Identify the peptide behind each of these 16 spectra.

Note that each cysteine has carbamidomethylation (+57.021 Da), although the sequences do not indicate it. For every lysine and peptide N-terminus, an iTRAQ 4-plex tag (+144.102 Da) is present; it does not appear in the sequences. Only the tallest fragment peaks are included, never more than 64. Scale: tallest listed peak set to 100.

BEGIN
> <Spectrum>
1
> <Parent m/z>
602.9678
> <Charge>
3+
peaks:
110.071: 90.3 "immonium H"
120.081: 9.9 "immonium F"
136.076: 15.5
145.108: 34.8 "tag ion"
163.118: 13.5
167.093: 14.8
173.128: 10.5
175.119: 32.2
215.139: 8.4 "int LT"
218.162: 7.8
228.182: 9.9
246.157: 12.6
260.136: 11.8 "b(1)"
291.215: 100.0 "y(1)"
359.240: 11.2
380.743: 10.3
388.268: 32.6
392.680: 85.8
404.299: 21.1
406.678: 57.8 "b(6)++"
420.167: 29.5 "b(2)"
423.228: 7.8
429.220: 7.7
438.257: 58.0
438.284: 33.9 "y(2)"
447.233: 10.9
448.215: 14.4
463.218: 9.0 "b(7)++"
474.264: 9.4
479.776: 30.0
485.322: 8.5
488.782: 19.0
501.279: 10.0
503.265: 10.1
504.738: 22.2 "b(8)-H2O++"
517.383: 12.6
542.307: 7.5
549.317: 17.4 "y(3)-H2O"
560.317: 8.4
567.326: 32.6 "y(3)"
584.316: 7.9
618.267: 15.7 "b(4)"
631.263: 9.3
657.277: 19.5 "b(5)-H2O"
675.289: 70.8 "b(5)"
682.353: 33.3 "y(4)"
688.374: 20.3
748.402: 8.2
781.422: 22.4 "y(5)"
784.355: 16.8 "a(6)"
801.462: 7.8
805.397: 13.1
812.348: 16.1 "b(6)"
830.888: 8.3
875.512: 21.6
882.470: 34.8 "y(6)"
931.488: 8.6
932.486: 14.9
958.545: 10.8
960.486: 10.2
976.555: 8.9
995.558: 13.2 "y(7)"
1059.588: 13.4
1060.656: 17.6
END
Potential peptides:
* DCPTGHLTVDEFK (99%)

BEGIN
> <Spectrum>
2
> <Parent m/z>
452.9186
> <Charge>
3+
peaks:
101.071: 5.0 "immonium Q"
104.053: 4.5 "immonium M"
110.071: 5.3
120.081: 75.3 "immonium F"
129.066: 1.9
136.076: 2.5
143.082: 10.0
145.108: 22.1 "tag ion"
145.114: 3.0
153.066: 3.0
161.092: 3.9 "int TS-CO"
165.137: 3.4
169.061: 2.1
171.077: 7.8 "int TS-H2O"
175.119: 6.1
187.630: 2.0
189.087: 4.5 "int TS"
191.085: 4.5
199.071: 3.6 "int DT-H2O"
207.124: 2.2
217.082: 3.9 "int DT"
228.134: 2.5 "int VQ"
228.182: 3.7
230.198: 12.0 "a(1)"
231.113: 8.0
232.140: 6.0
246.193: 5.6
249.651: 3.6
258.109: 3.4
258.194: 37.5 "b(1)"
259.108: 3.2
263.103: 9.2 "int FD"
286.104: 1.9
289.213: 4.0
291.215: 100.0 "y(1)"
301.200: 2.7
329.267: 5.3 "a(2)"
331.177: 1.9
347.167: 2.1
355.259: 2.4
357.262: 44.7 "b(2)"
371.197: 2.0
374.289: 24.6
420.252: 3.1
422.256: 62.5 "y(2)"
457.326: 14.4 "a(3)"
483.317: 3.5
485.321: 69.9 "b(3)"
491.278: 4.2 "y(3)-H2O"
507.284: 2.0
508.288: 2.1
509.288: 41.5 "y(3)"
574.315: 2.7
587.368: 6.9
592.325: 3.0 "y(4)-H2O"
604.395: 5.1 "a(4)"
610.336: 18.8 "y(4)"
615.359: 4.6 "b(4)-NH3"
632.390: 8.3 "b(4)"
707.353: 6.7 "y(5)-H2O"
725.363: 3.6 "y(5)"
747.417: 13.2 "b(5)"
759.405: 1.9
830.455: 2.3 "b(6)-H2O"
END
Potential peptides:
* LVQFDTSMK (99%)

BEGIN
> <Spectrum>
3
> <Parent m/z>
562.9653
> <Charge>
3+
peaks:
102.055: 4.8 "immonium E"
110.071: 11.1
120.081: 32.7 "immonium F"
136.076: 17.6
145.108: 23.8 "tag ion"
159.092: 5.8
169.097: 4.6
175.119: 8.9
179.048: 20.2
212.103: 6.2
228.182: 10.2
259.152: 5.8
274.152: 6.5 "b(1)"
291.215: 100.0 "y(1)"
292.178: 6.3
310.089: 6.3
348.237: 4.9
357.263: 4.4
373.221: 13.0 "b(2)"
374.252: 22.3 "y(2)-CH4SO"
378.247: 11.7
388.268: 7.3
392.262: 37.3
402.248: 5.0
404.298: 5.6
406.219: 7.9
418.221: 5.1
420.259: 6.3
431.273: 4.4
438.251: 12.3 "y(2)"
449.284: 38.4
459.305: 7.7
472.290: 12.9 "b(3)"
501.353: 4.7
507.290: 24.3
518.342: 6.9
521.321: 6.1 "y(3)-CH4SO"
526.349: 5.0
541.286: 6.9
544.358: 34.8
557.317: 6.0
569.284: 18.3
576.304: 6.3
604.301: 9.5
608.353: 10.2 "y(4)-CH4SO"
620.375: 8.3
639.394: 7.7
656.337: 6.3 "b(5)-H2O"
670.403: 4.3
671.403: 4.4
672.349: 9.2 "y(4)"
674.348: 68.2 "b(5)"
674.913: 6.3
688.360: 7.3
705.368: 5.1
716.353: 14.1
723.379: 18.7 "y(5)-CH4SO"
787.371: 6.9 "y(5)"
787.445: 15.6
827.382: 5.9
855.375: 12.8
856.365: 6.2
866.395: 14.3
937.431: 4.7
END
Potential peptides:
* EVVSDLIDSFM(ox)K (99%)

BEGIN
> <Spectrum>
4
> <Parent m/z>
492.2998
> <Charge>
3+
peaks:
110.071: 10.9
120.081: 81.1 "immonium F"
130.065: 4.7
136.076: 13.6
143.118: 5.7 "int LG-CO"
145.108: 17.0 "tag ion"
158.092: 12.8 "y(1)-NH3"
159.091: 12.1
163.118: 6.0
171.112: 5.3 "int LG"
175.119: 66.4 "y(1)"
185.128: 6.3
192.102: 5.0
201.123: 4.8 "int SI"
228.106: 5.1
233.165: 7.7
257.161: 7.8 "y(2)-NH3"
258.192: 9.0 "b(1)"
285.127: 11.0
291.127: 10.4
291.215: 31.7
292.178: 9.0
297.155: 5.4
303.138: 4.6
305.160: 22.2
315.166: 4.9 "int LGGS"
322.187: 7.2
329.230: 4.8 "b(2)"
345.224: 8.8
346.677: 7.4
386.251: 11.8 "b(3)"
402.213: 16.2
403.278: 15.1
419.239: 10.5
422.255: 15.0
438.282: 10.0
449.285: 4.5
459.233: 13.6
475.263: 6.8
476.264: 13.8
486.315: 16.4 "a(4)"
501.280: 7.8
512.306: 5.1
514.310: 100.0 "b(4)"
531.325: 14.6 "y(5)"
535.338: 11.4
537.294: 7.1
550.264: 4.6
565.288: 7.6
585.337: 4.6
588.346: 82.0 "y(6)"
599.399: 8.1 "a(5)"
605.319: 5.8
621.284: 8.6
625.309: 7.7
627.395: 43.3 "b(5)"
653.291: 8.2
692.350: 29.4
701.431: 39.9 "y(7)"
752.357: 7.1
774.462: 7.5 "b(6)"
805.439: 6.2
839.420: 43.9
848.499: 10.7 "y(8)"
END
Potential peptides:
* LAGQIFLGGSIVR (99%)

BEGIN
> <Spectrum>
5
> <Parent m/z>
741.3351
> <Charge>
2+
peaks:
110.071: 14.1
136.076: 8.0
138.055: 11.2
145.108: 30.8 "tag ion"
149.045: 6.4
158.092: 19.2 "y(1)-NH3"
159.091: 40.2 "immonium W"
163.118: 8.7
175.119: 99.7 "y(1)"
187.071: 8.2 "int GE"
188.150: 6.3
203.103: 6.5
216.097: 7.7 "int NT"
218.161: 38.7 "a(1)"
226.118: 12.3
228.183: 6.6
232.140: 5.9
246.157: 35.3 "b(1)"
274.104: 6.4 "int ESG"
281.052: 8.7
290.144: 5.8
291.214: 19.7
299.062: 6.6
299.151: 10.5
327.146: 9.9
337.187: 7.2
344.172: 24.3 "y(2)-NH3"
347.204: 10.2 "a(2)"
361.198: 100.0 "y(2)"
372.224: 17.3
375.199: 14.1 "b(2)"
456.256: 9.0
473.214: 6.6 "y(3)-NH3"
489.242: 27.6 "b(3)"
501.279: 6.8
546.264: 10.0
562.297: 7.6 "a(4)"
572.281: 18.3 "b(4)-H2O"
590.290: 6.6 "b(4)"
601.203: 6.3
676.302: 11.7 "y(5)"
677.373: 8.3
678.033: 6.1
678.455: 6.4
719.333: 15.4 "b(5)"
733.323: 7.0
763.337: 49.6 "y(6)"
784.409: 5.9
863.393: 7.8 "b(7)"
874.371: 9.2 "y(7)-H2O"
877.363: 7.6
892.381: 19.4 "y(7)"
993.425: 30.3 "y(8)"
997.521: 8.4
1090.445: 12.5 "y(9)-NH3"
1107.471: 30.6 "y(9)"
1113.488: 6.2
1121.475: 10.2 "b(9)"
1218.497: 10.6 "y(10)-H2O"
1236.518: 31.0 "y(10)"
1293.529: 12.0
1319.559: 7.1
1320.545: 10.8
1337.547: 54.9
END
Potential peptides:
* TENTESGEEWR (99%)

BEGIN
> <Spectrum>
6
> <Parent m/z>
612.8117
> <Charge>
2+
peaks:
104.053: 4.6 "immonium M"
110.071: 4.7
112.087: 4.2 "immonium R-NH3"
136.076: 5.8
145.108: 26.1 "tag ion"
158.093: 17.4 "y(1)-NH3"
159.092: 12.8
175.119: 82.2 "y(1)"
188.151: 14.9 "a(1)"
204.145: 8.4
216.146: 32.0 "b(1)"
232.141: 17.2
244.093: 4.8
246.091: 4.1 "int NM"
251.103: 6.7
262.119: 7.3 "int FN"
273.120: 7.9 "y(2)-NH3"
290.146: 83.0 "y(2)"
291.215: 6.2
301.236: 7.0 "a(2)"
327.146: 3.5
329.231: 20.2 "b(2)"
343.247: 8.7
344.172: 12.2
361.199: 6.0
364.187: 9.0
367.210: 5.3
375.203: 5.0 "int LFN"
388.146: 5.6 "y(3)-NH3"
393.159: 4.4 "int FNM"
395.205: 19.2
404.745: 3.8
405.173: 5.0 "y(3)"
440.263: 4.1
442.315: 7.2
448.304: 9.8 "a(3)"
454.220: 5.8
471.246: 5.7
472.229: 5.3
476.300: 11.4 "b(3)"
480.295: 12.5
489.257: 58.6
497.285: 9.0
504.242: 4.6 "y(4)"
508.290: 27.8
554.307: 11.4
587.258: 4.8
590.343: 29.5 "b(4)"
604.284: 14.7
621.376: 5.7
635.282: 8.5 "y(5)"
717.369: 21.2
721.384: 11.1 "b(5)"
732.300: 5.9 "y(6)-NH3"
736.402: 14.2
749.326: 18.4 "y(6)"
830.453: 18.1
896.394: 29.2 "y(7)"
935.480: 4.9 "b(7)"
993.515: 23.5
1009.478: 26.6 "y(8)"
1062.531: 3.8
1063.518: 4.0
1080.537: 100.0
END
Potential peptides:
* ALFNMVDDR (99%)

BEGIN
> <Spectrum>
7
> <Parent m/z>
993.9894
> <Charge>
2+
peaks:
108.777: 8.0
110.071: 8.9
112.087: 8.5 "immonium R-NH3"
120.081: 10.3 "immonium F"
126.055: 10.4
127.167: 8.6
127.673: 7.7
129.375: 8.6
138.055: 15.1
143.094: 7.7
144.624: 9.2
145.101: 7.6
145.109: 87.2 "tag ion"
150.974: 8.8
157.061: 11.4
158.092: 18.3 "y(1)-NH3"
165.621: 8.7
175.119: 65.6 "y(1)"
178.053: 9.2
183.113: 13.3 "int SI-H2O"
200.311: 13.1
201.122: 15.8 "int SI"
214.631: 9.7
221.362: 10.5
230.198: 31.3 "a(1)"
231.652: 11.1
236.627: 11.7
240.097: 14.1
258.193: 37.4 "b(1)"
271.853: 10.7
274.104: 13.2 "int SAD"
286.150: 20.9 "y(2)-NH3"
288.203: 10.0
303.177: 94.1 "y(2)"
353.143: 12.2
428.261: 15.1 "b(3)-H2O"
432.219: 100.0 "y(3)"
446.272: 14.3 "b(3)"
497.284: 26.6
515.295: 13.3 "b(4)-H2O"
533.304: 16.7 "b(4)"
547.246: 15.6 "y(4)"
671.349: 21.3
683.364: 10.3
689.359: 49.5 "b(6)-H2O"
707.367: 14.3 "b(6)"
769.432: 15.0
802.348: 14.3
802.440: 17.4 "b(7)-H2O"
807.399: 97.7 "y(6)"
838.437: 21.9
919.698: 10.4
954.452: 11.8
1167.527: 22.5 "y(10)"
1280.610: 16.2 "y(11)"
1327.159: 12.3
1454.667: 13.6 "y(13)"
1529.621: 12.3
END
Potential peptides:
* LSTSSSISSADLFDEQR (99%)

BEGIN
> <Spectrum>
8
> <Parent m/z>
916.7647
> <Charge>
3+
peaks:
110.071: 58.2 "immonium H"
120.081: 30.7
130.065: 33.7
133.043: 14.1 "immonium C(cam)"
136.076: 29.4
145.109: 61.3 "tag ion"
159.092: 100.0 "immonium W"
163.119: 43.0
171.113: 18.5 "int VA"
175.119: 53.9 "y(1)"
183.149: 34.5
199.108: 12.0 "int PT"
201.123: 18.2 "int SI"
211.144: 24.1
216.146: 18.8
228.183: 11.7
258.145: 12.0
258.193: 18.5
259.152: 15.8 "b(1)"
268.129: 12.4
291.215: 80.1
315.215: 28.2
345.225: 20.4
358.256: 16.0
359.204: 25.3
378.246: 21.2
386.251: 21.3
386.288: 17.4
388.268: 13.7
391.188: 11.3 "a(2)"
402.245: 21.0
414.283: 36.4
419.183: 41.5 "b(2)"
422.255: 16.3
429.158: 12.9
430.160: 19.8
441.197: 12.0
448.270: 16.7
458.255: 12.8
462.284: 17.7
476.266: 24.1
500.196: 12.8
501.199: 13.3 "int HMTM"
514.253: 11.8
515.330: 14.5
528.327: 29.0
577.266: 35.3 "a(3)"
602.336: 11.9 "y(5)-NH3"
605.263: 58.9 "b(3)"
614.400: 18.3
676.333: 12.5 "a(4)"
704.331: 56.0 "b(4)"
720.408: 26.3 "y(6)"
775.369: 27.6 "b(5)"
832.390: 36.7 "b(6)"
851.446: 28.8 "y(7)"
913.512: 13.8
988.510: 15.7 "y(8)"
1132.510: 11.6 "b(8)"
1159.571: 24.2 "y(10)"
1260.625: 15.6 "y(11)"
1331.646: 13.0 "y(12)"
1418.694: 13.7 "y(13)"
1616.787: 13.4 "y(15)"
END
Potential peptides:
* NCWVAGWNPTSATGNHMTMSILR (99%)

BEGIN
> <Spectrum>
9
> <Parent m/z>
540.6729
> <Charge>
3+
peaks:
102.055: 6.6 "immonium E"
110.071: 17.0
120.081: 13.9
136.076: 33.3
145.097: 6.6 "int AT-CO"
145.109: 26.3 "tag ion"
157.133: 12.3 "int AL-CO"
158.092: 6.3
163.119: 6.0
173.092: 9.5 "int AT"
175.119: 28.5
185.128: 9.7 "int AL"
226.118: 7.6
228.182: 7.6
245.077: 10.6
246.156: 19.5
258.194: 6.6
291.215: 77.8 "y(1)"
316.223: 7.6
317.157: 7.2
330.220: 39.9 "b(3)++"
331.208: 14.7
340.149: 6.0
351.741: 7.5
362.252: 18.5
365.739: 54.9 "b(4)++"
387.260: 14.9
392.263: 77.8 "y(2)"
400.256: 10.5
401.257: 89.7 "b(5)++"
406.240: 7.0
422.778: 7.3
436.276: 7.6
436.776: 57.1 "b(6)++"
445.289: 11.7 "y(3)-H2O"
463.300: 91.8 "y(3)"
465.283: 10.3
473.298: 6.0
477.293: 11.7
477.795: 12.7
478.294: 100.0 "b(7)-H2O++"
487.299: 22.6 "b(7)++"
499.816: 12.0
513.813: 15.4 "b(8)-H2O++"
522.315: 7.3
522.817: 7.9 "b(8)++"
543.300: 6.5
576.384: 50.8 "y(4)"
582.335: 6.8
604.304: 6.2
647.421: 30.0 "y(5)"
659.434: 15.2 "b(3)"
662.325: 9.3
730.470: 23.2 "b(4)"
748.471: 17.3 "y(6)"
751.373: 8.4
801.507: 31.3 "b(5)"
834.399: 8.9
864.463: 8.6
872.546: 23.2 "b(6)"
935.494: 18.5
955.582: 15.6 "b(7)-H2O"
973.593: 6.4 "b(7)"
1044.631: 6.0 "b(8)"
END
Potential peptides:
* KLEAAATALATK (99%)

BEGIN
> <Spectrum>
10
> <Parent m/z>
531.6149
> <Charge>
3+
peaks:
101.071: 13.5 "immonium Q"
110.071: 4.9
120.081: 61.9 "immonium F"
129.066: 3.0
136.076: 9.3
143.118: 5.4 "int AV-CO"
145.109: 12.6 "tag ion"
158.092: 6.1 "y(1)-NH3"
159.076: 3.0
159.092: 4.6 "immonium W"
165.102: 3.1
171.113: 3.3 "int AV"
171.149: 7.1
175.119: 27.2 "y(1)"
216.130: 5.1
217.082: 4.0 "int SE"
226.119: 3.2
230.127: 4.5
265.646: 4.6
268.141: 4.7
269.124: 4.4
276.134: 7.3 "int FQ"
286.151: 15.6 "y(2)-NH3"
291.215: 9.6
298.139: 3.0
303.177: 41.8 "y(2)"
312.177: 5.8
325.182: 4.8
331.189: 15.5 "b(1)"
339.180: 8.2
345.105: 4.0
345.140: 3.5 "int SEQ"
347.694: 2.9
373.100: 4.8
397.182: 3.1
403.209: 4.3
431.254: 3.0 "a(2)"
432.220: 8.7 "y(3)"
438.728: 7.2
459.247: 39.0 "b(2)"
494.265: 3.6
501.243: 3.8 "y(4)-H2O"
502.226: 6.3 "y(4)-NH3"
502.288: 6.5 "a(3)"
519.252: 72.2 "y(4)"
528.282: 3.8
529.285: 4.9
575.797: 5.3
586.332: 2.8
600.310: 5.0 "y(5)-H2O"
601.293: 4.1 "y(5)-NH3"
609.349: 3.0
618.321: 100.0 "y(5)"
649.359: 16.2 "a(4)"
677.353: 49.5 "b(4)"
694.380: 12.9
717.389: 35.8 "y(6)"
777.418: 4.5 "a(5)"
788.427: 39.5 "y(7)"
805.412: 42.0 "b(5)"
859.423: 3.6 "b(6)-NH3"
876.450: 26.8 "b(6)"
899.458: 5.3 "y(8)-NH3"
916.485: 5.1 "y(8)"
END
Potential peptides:
* WQAFQAVVSEQR (99%)

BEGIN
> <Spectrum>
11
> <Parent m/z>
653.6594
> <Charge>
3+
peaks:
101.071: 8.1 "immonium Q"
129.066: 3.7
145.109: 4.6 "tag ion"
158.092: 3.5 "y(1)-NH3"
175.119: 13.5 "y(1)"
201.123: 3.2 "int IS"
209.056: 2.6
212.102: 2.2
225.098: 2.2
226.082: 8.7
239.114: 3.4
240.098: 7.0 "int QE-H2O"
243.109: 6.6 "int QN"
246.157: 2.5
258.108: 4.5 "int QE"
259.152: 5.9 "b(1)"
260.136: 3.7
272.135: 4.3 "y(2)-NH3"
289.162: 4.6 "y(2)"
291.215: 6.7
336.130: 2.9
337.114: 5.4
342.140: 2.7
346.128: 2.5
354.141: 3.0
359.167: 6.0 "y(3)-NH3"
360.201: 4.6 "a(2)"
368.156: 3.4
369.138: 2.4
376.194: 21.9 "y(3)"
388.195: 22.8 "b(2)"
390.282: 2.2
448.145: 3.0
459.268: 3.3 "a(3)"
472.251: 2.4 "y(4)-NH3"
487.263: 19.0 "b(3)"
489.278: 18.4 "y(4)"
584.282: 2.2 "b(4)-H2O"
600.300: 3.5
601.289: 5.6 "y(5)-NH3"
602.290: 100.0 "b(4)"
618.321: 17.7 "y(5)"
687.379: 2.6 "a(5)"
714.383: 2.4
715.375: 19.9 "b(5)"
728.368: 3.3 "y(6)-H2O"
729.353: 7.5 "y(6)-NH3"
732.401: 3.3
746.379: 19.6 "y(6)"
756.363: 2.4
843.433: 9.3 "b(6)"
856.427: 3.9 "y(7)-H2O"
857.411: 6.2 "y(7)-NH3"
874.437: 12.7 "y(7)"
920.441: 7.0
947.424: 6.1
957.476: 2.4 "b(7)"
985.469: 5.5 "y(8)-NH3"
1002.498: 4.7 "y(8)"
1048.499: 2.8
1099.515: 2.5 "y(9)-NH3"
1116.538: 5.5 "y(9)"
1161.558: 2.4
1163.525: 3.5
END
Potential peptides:
* NEVDIQNQQQEISNR (99%)

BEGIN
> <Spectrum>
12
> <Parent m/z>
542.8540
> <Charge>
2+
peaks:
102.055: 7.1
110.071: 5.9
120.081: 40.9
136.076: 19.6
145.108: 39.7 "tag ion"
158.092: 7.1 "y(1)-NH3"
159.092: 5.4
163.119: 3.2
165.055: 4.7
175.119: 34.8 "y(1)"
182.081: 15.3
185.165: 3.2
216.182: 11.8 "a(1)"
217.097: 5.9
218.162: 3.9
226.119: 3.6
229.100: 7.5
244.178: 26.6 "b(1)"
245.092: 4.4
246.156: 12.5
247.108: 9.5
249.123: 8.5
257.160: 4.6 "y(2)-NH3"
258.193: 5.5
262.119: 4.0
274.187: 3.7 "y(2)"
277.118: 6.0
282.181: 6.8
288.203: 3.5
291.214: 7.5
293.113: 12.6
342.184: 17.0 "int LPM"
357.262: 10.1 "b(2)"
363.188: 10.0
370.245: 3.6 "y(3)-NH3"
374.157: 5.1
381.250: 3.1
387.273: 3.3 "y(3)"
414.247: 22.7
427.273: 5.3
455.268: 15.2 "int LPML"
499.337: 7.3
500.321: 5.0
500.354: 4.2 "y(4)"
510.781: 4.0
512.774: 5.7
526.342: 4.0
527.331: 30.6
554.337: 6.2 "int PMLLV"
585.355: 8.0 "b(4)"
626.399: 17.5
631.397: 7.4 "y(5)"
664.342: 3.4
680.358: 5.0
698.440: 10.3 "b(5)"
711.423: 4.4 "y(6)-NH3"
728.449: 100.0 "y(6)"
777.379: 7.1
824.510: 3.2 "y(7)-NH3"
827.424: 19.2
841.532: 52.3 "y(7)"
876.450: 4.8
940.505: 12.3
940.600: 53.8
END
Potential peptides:
* VLPMLLVR (99%)

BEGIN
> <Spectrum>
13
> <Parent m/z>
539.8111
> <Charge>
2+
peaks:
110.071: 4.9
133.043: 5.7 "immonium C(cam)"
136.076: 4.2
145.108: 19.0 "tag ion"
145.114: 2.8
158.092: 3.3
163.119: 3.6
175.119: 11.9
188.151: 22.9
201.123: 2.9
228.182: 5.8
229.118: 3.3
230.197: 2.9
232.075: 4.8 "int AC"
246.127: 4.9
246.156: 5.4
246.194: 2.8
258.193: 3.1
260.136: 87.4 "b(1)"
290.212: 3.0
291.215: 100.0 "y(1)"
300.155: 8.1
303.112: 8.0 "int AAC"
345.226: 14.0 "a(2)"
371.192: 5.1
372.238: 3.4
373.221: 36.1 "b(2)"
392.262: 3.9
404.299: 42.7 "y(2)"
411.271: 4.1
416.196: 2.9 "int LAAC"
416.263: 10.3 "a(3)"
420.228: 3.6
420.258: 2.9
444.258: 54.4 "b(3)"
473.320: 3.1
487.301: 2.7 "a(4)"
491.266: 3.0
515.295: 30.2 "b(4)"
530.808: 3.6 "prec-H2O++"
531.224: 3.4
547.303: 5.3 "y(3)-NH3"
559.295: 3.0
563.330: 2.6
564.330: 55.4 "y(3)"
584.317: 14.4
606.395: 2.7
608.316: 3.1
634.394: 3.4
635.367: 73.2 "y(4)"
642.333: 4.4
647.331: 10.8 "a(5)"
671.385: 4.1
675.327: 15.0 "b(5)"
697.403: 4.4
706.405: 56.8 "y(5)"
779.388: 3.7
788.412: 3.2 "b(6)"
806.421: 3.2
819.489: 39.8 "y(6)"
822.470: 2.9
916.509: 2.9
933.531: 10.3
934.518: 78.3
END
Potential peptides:
* DLAACIK (99%)

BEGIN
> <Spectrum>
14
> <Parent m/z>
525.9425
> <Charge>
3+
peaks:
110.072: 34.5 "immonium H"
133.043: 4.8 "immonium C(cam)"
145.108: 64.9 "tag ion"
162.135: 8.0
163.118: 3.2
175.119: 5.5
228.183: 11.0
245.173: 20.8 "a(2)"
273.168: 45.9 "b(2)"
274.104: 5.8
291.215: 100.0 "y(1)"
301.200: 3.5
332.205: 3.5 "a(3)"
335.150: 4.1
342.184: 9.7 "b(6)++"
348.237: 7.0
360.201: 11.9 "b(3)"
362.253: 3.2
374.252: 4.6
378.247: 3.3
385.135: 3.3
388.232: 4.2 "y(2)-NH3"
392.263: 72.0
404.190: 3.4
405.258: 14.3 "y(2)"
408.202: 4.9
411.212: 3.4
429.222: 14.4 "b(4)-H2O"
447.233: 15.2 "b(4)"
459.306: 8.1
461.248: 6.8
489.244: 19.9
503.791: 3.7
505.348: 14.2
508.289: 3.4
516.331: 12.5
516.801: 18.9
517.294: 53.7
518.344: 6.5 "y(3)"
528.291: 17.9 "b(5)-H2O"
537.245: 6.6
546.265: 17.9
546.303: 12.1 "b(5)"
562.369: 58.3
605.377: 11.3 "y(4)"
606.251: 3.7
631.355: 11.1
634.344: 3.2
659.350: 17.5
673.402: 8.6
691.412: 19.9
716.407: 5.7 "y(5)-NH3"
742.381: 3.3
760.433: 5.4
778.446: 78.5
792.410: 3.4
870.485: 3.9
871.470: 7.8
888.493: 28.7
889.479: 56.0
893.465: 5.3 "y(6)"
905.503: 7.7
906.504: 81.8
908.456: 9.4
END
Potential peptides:
* GASSVHCQSLNK (99%)

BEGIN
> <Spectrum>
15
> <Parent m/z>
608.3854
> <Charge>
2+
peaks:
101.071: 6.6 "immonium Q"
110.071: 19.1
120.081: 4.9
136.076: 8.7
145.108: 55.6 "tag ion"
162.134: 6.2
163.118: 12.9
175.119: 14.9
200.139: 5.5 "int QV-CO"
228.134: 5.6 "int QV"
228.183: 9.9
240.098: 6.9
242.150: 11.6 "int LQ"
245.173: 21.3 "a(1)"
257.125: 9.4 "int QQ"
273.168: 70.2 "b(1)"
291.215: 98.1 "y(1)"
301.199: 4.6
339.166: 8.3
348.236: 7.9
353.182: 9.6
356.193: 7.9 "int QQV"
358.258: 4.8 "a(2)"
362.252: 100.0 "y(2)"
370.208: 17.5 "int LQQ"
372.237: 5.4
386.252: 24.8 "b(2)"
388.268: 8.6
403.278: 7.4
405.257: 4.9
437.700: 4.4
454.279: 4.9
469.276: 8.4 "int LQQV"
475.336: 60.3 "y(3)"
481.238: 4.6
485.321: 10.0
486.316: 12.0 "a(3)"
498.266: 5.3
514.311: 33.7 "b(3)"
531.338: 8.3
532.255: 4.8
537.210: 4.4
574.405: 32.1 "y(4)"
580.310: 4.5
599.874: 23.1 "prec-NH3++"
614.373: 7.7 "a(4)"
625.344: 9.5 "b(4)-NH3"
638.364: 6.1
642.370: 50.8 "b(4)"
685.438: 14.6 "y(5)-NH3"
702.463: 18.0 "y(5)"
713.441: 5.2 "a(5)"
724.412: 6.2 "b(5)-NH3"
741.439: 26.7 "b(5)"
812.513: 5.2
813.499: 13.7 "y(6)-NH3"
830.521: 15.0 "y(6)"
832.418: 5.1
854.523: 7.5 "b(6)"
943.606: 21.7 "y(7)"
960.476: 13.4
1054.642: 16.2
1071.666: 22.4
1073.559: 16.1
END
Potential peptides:
* QLQQVIAK (99%)

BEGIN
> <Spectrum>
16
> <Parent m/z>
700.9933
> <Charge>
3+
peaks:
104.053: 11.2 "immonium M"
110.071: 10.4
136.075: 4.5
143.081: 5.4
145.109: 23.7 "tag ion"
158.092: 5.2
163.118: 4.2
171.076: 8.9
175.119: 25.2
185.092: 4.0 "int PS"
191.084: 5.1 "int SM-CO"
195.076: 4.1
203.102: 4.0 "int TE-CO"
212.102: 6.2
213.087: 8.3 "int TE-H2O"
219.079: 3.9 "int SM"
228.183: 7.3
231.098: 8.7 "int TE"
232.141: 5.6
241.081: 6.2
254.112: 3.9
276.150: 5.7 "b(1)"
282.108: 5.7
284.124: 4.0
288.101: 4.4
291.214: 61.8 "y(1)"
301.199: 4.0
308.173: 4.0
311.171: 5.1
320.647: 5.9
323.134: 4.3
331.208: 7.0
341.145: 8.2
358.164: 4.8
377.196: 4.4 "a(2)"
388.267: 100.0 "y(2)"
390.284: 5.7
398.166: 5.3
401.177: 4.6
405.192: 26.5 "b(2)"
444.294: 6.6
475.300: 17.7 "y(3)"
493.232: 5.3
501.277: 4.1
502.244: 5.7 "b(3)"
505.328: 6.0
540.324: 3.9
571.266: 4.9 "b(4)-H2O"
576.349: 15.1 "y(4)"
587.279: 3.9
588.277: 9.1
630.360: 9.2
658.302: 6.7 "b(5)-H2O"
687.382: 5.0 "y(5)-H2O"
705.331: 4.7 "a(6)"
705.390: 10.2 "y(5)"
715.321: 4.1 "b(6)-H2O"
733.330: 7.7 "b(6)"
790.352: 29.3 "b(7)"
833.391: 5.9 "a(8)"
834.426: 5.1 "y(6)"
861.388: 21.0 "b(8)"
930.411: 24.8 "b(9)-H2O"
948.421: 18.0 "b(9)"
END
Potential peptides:
* MEPSSGGASMSTEETSPK (99%)

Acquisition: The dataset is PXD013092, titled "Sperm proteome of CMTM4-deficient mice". Derived from Mus musculus. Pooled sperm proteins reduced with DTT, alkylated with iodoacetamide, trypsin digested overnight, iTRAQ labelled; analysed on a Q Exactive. The sample: material: sperm; itraq mix: Cmtm4 knockout and wild type. The digest was prepared with trypsin. Source instrument: Q Exactive.